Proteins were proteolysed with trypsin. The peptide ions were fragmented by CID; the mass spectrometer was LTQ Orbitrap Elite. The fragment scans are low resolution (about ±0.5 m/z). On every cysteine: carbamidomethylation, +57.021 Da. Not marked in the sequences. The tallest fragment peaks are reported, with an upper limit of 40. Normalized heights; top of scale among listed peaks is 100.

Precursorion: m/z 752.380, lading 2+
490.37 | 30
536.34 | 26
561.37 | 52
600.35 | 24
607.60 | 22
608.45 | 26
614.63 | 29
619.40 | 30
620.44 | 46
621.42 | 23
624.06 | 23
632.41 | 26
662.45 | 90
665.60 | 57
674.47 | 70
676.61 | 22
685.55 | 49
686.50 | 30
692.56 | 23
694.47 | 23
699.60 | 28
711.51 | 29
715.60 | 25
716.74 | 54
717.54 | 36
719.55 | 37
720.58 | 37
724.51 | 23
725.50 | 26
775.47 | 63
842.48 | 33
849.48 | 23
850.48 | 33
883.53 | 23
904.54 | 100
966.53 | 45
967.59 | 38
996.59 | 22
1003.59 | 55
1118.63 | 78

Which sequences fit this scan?
  GVTQDVELTADDLK (prob. 99%)

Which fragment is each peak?
* 490.37 = y4
* 561.37 = y5
* 600.35 = b6
* 624.06 = y11++
* 662.45 = y6
* 674.47 = y12++
* 775.47 = y7
* 842.48 = b8
* 904.54 = y8
* 996.59 = b10-H2O
* 1003.59 = y9
* 1118.63 = y10